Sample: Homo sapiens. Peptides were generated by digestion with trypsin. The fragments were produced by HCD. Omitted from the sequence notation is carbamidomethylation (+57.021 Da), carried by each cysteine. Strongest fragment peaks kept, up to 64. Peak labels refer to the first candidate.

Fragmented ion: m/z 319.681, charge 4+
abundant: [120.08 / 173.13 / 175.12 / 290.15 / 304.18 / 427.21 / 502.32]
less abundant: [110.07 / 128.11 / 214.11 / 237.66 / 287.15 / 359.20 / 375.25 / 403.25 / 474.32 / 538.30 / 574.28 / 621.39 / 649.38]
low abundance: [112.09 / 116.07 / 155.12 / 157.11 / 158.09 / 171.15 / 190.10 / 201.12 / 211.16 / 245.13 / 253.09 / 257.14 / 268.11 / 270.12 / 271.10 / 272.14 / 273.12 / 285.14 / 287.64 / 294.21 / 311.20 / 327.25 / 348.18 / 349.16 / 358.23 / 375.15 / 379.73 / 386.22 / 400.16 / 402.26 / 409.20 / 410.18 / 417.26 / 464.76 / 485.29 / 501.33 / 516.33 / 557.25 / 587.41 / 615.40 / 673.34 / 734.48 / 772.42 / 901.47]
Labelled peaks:
  175.12 y(1)
  290.15 y(2)
  427.21 y(3)
  214.11 y(3)++
  574.28 y(4)
  287.64 y(4)++
  673.34 y(5)
  772.42 y(6)
  464.76 y(7)++
  538.30 y(8)++
  359.20 y(8)+++
  201.12 b(2)
  157.11 y(1)-H2O
  158.09 y(1)-NH3
  272.14 y(2)-H2O
  273.12 y(2)-NH3
  409.20 y(3)-H2O
  410.18 y(3)-NH3
  557.25 y(4)-NH3
  173.13 a(2)
  253.09 int HD
  257.14 int FH-CO
  285.14 int FH
  304.18 int FR
  400.16 int FHD
  403.25 int FRV
  417.26 int IFR
  502.32 int FRVV
  516.33 int IFRV
  110.07 imm(H)
  112.09 imm(R-NH3)
  120.08 imm(F)
What it could be:
1. SIFRVVFHDR | 99%
Mods: none
Share of listed intensity explained: 73%
Cleavages seen: 8 of 9
Order not shown by the fragments: S1-I2